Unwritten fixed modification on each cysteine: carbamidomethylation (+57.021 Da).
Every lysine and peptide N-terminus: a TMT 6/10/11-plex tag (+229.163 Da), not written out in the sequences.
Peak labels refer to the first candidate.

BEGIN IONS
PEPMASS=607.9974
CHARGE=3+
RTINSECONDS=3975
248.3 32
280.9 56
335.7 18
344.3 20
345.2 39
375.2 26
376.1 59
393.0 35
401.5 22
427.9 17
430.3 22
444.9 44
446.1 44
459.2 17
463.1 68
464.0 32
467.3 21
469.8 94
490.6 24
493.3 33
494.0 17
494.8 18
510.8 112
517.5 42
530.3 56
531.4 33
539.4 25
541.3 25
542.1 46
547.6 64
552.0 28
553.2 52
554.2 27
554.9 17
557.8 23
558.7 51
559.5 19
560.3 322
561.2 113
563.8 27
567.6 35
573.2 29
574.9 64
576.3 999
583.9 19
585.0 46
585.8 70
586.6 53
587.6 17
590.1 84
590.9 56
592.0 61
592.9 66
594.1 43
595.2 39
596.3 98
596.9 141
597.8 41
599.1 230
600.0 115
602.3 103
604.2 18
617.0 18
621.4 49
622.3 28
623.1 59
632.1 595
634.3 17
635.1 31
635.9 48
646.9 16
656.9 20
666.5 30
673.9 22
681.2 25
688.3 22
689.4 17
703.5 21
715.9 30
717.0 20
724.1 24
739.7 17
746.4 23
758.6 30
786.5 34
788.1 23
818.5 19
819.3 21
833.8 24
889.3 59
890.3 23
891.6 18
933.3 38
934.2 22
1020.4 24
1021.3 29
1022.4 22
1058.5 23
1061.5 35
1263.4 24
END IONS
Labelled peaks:
376.1	y1
560.3	y3
688.3	y4
467.3	y6^2+
746.4	y12^2+
576.3	b4
889.3	b7
1020.4	b8
510.8	b8^2+
632.1	b10^2+
446.1	y2-NH3
602.3	precursor-H2O^3+
561.2	y3 M+1
890.3	b7 M+1
Interpretation: TSGTLEAMNQPSK
Posterior probability: 99%
Modifications: only the fixed ones
Calculated mass: 1820.9708 Da
Explained intensity: 43%
Protein: Arf-GAP with SH3 domain, ANK repeat and PH domain-containing protein 2 (Asap2, Q7SIG6)

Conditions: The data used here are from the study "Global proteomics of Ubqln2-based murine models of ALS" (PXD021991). Organisms in this study: Homo sapiens and Mus musculus. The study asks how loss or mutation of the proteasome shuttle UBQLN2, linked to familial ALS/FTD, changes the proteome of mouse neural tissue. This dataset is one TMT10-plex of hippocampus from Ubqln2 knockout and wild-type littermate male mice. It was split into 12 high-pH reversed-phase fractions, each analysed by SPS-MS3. The sample: material: hippocampus; tmt channels: Ubqln2 knockout and wild type littermates mixed; method: TMT10-plex SPS-MS3, Orbitrap Fusion; fraction: 6. Protease for the digest: trypsin. Spectra were acquired by CID fragmentation. MS2 resolution: low (0.5 m/z tolerance).